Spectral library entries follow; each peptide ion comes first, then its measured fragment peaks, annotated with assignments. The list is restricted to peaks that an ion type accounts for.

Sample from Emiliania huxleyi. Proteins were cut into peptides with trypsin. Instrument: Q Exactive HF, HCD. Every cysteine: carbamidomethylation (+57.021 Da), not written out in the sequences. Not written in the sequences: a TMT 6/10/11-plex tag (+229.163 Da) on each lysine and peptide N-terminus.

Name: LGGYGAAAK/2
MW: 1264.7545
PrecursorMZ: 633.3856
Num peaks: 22
136.076 4 Y immonium
230.170 100 cleaved tag
315.260 10 a1
343.254 12 b1
376.276 22 y1
400.276 9 b2
429.303 2 a3
447.313 16 y2
457.298 7 b3
518.350 5 y3
589.388 2 y4
592.366 6 a4
620.361 4 b4
646.409 6 y5
677.382 5 b5
720.424 3 a6
748.421 5 b6
809.474 1 y6
819.457 4 b7
866.495 2 y7
890.496 3 b8
923.515 8 y8
Assignment confidence: firm

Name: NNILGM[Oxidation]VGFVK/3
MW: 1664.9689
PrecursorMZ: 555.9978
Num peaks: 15
120.081 32 F immonium
230.170 100 cleaved tag
344.214 5 b1
359.250 3 y1-NH3
376.276 67 y1
430.262 4 a2
458.256 29 b2
475.345 29 y2
543.346 11 a3
571.341 26 b3
622.413 8 y3
679.434 17 y4
684.425 11 b4
741.446 26 b5
888.483 4 b6
Assignment confidence: firm